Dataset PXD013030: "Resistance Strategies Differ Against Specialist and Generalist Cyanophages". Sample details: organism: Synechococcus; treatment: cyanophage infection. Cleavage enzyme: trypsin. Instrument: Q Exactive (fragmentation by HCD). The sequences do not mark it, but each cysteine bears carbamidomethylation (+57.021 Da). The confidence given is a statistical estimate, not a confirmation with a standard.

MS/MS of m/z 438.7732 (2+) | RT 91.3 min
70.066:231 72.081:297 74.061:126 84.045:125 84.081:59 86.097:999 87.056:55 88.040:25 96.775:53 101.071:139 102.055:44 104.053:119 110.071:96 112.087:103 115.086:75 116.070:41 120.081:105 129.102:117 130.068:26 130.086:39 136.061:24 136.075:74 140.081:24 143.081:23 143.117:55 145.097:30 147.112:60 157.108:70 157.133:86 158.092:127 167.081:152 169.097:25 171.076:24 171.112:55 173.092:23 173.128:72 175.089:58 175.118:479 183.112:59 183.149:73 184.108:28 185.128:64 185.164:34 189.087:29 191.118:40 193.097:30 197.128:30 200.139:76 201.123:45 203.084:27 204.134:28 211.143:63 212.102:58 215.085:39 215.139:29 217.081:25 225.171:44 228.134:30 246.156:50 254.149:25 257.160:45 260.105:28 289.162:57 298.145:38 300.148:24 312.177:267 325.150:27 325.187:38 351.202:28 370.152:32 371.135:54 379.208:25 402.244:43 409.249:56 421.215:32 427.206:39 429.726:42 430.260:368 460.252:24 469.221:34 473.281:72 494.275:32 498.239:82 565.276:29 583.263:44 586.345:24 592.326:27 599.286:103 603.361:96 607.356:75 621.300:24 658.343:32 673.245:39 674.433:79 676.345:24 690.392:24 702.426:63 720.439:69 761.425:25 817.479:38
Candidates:
- RLLGYVR | secure
Theoretical neutral mass: 875.5341 Da
Precursor error: -2.6 ppm
Intensity explained: 39%
Cleavages seen: 5 of 6
Measured neutral mass: 875.532 Da
Peak identities: 72.081 Imm-V | 86.097 Imm-L/I | 112.087 Imm-R-NH3 | 136.075 Imm-Y | 157.108 y1-H2O | 158.092 y1-NH3 | 175.118 y1 | 257.160 y2-NH3 | 430.260 p-NH3^2 | 494.275 y4 | 603.361 b5 | 607.356 y5 | 674.433 a6 | 702.426 b6 | 720.439 y6